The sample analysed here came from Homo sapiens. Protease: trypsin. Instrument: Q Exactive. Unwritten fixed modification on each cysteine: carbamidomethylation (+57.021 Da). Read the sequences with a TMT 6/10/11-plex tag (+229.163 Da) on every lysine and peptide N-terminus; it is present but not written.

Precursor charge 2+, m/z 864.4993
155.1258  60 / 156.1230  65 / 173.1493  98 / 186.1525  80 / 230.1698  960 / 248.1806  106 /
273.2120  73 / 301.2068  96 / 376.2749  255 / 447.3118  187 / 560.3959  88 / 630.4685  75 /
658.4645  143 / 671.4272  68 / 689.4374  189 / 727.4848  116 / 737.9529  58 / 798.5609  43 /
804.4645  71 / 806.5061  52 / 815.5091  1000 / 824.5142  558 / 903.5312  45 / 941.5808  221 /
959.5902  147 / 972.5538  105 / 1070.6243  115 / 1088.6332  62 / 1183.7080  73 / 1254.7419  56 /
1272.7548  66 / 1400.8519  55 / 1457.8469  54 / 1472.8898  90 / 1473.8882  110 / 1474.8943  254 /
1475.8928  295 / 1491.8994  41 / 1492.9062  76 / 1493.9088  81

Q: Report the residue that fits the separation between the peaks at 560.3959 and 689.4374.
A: Observed difference: 129.0415. Matching residue: glutamate (E). Residue mass: 129.0426.

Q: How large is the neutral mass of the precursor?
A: Neutral mass: 1726.984 Da; formula: (m/z − 1.00728) × 2.

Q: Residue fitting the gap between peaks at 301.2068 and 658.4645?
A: The observed gap, 357.2577, agrees with the residue mass of lysine (K) with a TMT 6/10/11-plex tag, 357.2579.

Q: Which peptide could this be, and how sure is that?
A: AKS[+79.9663]VDEIAK
Confidence: 0.99

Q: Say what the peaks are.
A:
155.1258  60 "unassigned" / 156.1230  65 "unassigned" / 173.1493  98 "unassigned" / 186.1525  80 "unassigned" / 230.1698  960 "whole tag" / 248.1806  106 "unassigned" /
273.2120  73 "a1" / 301.2068  96 "b1" / 376.2749  255 "y1" / 447.3118  187 "y2" / 560.3959  88 "y3" / 630.4685  75 "a2" /
658.4645  143 "b2" / 671.4272  68 "y4-H2O" / 689.4374  189 "y4" / 727.4848  116 "b3-H3PO4" / 737.9529  58 "unassigned" / 798.5609  43 "unassigned" /
804.4645  71 "y5" / 806.5061  52 "unassigned" / 815.5091  1000 "parent-H3PO4^2" / 824.5142  558 "unassigned" / 903.5312  45 "y6" / 941.5808  221 "b5-H3PO4" /
959.5902  147 "unassigned" / 972.5538  105 "y7-H3PO4" / 1070.6243  115 "b6-H3PO4" / 1088.6332  62 "unassigned" / 1183.7080  73 "b7-H3PO4" / 1254.7419  56 "b8-H3PO4" /
1272.7548  66 "unassigned" / 1400.8519  55 "unassigned" / 1457.8469  54 "unassigned" / 1472.8898  90 "unassigned" / 1473.8882  110 "unassigned" / 1474.8943  254 "unassigned" /
1475.8928  295 "unassigned" / 1491.8994  41 "unassigned" / 1492.9062  76 "unassigned" / 1493.9088  81 "unassigned"

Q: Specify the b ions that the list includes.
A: b1 and b2.

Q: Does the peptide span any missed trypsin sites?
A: 1; cleavage was missed after K2.